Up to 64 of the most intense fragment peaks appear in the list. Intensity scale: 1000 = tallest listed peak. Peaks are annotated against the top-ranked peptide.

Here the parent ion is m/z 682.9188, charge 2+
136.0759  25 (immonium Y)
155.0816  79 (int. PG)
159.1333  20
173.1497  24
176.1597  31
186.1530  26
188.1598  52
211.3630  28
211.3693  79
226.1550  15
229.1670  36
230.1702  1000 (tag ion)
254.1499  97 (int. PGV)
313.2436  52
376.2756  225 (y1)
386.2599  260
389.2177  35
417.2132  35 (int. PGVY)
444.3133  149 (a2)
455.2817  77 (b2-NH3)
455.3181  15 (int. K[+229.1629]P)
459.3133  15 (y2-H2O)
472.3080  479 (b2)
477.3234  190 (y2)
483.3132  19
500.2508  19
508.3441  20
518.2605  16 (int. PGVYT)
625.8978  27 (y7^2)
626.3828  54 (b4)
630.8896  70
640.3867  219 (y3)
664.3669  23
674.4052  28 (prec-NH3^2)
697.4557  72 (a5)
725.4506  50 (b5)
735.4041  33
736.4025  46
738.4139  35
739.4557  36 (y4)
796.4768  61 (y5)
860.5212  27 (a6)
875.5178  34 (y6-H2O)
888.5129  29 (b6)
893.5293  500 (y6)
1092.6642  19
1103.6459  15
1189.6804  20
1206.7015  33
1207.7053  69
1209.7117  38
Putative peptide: NK[+229.1629]PGVYTK[+229.1629]
Confidence: 99%
Modifications: a TMT 6/10/11-plex tag on K2 and a TMT 6/10/11-plex tag on K8; Molecular formula: C57[13C]8H107N13[15N]2O16; Calculated monoisotopic mass: 1363.8229 Da; Mass error: +0.1 ppm; Explained intensity: 76%; Backbone bonds with an ion: 7 of 7; Neutral mass: 1363.823 Da

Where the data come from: Species of origin: Mus musculus. The sample: material: liver. The protease used was trypsin. Mass spectrometer used: Q Exactive HF.